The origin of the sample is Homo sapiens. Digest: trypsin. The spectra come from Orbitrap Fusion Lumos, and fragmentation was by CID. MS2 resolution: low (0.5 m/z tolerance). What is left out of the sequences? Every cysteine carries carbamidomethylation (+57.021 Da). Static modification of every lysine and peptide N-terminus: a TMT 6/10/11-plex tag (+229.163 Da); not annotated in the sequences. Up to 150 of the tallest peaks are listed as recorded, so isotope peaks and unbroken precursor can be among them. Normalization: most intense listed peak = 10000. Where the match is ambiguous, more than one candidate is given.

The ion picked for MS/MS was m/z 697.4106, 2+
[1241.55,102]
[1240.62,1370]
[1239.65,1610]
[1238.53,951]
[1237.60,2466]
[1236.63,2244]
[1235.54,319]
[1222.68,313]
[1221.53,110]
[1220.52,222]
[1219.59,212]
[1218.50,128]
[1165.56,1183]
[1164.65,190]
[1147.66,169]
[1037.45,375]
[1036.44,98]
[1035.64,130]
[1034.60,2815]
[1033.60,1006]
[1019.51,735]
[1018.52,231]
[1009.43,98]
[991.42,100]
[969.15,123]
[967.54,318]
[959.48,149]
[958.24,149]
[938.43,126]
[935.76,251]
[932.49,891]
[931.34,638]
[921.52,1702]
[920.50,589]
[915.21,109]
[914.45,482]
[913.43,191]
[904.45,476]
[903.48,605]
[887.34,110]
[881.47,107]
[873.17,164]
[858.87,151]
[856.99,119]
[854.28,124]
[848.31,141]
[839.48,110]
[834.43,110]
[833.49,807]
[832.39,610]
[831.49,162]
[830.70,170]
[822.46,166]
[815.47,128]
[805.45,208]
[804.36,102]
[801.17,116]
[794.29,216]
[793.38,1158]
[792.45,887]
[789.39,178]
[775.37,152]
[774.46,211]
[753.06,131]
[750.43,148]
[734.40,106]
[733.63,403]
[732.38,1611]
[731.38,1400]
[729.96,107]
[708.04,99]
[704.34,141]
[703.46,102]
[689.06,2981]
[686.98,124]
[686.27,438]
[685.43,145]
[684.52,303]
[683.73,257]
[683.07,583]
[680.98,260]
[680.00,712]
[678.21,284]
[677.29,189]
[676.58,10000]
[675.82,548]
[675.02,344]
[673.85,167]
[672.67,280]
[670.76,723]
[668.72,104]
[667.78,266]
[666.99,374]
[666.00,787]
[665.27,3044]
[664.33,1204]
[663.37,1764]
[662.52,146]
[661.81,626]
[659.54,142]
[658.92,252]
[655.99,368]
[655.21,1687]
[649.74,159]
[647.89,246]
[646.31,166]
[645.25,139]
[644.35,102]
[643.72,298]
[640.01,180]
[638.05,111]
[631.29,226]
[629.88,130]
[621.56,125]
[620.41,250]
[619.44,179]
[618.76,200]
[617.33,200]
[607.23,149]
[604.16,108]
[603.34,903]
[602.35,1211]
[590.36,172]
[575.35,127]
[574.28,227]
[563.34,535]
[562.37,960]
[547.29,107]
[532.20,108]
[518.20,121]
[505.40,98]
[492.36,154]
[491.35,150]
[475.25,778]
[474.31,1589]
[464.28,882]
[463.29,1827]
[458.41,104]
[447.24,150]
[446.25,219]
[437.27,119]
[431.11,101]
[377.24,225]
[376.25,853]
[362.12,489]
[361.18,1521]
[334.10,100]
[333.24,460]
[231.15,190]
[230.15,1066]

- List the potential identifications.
  MLQETVSK
Probability correct: 99%

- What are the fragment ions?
  333.24 a1; 361.18 b1; 362.12 b1 isotope; 376.25 y1; 377.24 y1 isotope; 463.29 y2; 474.31 b2; 562.37 y3; 574.28 a3; 602.35 b3; 663.37 y4; 731.38 b4; 774.46 y5-H2O; 792.45 y5; 832.39 b5; 914.45 b6-NH3; 920.50 y6; 1018.52 b7; 1033.60 y7